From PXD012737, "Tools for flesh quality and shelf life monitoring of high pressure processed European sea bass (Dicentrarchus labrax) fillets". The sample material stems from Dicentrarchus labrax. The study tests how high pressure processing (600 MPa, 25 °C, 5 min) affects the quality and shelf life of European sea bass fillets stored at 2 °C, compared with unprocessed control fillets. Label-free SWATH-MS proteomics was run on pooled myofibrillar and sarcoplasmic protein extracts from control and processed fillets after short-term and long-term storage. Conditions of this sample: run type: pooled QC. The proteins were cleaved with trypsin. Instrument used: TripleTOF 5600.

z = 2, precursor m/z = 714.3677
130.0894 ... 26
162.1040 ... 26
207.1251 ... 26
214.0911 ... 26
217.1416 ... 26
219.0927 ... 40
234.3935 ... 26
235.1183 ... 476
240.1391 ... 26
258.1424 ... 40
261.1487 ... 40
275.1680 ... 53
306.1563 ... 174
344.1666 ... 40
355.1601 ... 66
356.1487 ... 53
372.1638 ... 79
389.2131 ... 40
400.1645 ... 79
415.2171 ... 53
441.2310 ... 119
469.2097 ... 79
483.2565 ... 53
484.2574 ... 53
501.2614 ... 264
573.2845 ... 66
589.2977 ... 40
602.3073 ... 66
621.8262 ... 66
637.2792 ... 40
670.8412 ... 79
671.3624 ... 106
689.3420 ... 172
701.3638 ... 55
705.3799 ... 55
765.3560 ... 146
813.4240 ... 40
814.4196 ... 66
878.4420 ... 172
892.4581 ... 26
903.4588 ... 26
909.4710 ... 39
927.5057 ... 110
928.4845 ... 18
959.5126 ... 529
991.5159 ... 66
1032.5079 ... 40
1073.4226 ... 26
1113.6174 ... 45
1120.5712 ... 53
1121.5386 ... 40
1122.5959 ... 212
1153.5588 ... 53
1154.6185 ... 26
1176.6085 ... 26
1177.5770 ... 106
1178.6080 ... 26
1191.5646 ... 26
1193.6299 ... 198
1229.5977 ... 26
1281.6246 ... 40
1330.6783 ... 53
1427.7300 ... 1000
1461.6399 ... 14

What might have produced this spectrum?
PHAYPFLTPEQK
Estimated confidence: near certain
Competing matches: none close

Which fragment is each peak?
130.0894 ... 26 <n/a>
162.1040 ... 26 <n/a>
207.1251 ... 26 <a2>
214.0911 ... 26 <n/a>
217.1416 ... 26 <n/a>
219.0927 ... 40 <n/a>
234.3935 ... 26 <n/a>
235.1183 ... 476 <b2>
240.1391 ... 26 <n/a>
258.1424 ... 40 <y2-NH3>
261.1487 ... 40 <n/a>
275.1680 ... 53 <y2>
306.1563 ... 174 <b3>
344.1666 ... 40 <n/a>
355.1601 ... 66 <int PEQ>
356.1487 ... 53 <n/a>
372.1638 ... 79 <int HAY>
389.2131 ... 40 <n/a>
400.1645 ... 79 <n/a>
415.2171 ... 53 <n/a>
441.2310 ... 119 <int LTPE>
469.2097 ... 79 <n/a>
483.2565 ... 53 <y4-H2O>
484.2574 ... 53 <n/a>
501.2614 ... 264 <y4>
573.2845 ... 66 <n/a>
589.2977 ... 40 <n/a>
602.3073 ... 66 <y5>
621.8262 ... 66 <n/a>
637.2792 ... 40 <n/a>
670.8412 ... 79 <n/a>
671.3624 ... 106 <n/a>
689.3420 ... 172 <n/a>
701.3638 ... 55 <n/a>
705.3799 ... 55 <n/a>
765.3560 ... 146 <n/a>
813.4240 ... 40 <n/a>
814.4196 ... 66 <n/a>
878.4420 ... 172 <n/a>
892.4581 ... 26 <n/a>
903.4588 ... 26 <n/a>
909.4710 ... 39 <b8-H2O>
927.5057 ... 110 <n/a>
928.4845 ... 18 <n/a>
959.5126 ... 529 <y8>
991.5159 ... 66 <n/a>
1032.5079 ... 40 <n/a>
1073.4226 ... 26 <n/a>
1113.6174 ... 45 <n/a>
1120.5712 ... 53 <n/a>
1121.5386 ... 40 <n/a>
1122.5959 ... 212 <y9>
1153.5588 ... 53 <b10>
1154.6185 ... 26 <n/a>
1176.6085 ... 26 <y10-NH3>
1177.5770 ... 106 <n/a>
1178.6080 ... 26 <n/a>
1191.5646 ... 26 <n/a>
1193.6299 ... 198 <y10>
1229.5977 ... 26 <n/a>
1281.6246 ... 40 <b11>
1330.6783 ... 53 <y11>
1427.7300 ... 1000 <precursor>
1461.6399 ... 14 <n/a>

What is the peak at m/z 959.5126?
The m/z 959.5126 peak is y8, meaning the last 8 residues (PFLTPEQK), charge 1+.

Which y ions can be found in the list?
y2, y4, y5, y8, y9, y10 and y11.

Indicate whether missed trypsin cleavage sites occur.
Missed sites: 0.